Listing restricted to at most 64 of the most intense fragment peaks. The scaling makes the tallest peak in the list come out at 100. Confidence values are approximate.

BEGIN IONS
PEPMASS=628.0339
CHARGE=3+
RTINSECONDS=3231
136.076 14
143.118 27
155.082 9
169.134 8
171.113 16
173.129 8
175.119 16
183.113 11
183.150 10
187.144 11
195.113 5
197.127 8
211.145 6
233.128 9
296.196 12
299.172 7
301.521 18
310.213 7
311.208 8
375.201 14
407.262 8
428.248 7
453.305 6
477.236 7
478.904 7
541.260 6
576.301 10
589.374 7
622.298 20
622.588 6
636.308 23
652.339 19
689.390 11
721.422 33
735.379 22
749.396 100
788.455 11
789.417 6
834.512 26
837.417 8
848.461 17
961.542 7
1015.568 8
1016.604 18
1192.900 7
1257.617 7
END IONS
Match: KLGEPPVIVTVPGSGYRI
Chance of being right: 90%
Other candidates: none in contention
Mods: none
Theoretical neutral mass: 1881.0724 Da
Mass error: +4.0 ppm
Matched intensity: 53%
Bonds covered: 6 of 17
Source protein: Response regulator transcription factor (OGH68_27980, A0ABY6IFG8)
Location: 200-217
Protein's organism: Streptomyces peucetius
Observed mass: 1881.080 Da
Ion assignments:
652.339: y6
749.396: y7
375.201: y7++
848.461: y8
428.248: b4
721.422: b7
834.512: b8
1016.604: b10-H2O
143.118: int LG-CO
155.082: int PG
169.134: int PV-CO
171.113: int LG
195.113: int PP
197.127: int PV
310.213: int PVI
407.262: int PPVI
136.076: Imm-Y

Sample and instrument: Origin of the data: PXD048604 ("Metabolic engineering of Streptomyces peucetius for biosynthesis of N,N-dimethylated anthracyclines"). The analysed material came from Streptomyces peucetius subsp. caesius. The protein sample was treated with trypsin for digestion. MS/MS on Q Exactive HF, fragmentation by HCD.